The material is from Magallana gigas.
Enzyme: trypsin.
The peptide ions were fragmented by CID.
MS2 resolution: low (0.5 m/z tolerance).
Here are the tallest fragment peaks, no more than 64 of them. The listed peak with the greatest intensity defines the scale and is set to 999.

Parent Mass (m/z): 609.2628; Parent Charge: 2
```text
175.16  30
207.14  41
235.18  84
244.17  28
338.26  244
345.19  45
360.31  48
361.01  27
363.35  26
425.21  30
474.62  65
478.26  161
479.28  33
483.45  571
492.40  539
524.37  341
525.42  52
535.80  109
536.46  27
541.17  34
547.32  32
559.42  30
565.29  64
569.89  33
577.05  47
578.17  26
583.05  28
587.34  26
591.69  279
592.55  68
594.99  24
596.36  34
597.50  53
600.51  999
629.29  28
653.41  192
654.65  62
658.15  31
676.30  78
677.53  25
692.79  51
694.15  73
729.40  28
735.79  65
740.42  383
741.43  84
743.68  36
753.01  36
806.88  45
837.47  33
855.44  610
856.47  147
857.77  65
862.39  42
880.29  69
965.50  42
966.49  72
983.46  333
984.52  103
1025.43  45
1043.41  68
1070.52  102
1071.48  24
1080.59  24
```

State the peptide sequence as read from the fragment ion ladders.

The precursor at m/z 609.2628 with charge 2+ has a neutral mass of 1216.511 Da.

Take water plus a proton (19.018) as the start and read the y series from the C-terminus:
y1 175.16: +156.14 = R
y2 338.26: +163.10 = Y
y3 524.37: +186.11 = W
y4 653.41: +129.04 = E
y5 740.42: +87.01 = S
y6 855.44: +115.02 = D
y7 983.46: +128.02 = K/Q
y8 1070.52: +87.06 = S
Going from the last y ion to the whole peptide (MH+): 147.00 = F

b series, N-terminal residue first, counted from a proton (1.007):
b? 235.18: +234.17 = a gap (residues unknown)
b? 363.35: +128.17 = K/Q
b? 478.26: +114.91 = D
b? 565.29: +87.03 = S
b? 1043.41: +478.12 = a gap (residues unknown)
From: last b ion; to: whole peptide (MH+ - H2O); difference: 156.10 = R

Peptide matched to the spectrum: FSQDSEWYR, computed mass 1216.515 Da. The ladders do not distinguish K from Q.

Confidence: confident, 99%
Peak identities: y1+ at 175.16, a2+ at 207.14, b2+ at 235.18, y2+ at 338.26, b3-H2O+ at 345.19, b3+ at 363.35, b4+ at 478.26, b4+ isotope at 479.28, y7-H2O++ at 483.45, y7++ at 492.40, y3+ at 524.37, y3+ isotope at 525.42, y8++ at 535.80, b5-H2O+ at 547.32, b5+ at 565.29, precursor-H2O++ at 600.51, y4+ at 653.41, b6-H2O+ at 676.30, y5+ at 740.42, y5+ isotope at 741.43, y6-H2O+ at 837.47, y6+ at 855.44, y6+ isotope at 856.47, b7-H2O+ at 862.39, y7-H2O+ at 965.50, y7-NH3+ at 966.49, y7+ at 983.46, y7+ isotope at 984.52, b8-H2O+ at 1025.43, b8+ at 1043.41, y8+ at 1070.52, y8+ isotope at 1071.48